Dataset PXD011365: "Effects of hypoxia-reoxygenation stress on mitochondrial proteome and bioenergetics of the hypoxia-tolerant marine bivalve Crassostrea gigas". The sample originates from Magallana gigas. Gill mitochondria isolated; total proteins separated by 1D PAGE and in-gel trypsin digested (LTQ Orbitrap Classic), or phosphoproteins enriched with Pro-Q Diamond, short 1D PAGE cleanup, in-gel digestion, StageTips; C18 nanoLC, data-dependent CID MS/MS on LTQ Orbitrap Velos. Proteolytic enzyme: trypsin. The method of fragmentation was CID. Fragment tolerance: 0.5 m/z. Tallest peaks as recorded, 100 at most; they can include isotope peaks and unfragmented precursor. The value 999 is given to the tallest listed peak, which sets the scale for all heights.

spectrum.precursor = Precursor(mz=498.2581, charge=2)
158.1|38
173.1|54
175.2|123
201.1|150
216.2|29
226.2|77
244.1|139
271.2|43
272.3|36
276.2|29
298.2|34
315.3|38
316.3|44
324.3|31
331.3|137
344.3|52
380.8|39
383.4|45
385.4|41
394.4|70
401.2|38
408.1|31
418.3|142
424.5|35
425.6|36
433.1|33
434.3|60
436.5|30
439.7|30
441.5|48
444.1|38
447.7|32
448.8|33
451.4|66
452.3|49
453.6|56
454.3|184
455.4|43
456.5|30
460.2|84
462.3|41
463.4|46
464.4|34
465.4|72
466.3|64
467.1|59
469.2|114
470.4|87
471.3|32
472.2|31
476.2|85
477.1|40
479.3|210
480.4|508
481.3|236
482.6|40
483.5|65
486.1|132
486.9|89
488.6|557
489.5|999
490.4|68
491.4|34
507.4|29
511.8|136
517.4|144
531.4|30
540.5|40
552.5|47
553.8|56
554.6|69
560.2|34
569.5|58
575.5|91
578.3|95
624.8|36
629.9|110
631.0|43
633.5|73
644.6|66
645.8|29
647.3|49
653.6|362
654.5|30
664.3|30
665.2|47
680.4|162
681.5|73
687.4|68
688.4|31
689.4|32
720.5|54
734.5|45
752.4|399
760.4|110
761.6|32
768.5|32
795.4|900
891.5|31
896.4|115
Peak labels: 244.1 y2 +PK; 331.3 y3 +S; 418.3 y4 +S; 517.4 y5 +V; 680.4 y6 +Y; 795.4 y7 +D; 896.4 y8 +T; 201.1 b2 +VT; 316.3 b3 +D; 479.3 b4 +Y; 578.3 b5 +V; 752.4 b7 +SS; 226.2 y2-H2O; 298.2 b3-H2O; 647.3 b6-H2O; 734.5 b7-H2O; 489.5 prec-H2O++; 681.5 y6 isotope
First choice: VTDYVSSPK (prob. 99%)
Precursor mass error: +4.5 ppm
Bond coverage: 7 of 8
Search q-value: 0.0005
Residues whose order the peaks leave open: P8-K9